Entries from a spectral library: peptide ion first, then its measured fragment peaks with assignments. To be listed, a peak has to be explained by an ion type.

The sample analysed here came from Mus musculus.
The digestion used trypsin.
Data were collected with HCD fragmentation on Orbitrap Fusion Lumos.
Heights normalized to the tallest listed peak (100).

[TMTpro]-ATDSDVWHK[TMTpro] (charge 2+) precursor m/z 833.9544
110.071	13	immonium H
305.214	31	cleaved tag
451.320	69	y1+
588.375	68	y2+
592.328	21	b3+
774.458	41	y3+
794.385	100	b5+
873.522	13	y4+
893.454	72	b6+
1051.538	25	a7+
1075.588	29	y6+
1079.538	36	b7+
1216.594	31	b8+
Estimated confidence: 0.99

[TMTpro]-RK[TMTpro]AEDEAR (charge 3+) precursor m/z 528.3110
112.087	4	immonium R-NH3
158.093	6	y1-NH3+
175.120	40	y1+
229.130	5	y2-NH3+
246.157	100	y2+
357.189	5	y3-H2O+
375.200	55	y3+
461.318	5	b1+
490.228	11	y4+
522.308	13	precursor-H2O+++
522.638	73	precursor-NH3+++
547.355	6	b4++
561.811	4	y7++
596.356	8	b5-NH3++
604.869	59	b5++
660.877	7	b6-NH3++
669.390	44	b6++
690.310	4	y6+
Estimated confidence: 0.99

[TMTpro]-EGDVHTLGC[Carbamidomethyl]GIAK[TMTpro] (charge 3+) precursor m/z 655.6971
110.071	60	immonium H
187.144	5	TL-CO internal
215.139	4	TL internal
218.060	4	GC[Carbamidomethyl] internal
221.104	4	HT-H2O internal
237.135	9	VH internal
239.114	8	HT internal
275.081	4	GC[Carbamidomethyl]G internal
305.215	10	cleaved tag
320.173	6	VHT-H2O internal
338.182	8	VHT internal
421.720	66	b5++
434.258	7	b1+
451.321	52	y1+
463.239	65	b6-H2O++
472.244	59	b6++
519.781	10	b7-H2O++
522.358	76	y2+
528.787	7	b7++
548.293	5	b8-H2O++
557.298	21	b8++
606.306	100	b3+
630.857	4	y9++
635.442	12	y3+
637.312	8	b9++
649.692	7	precursor-H2O+++
665.824	16	b10++
677.382	10	a4+
692.464	34	y4+
705.375	89	b4+
722.366	4	b11++
814.441	6	a5+
842.434	16	b5+
852.494	16	y5+
909.516	49	y6+
943.483	6	b6+
1022.601	22	y7+
1123.647	9	y8+
Estimated confidence: 0.99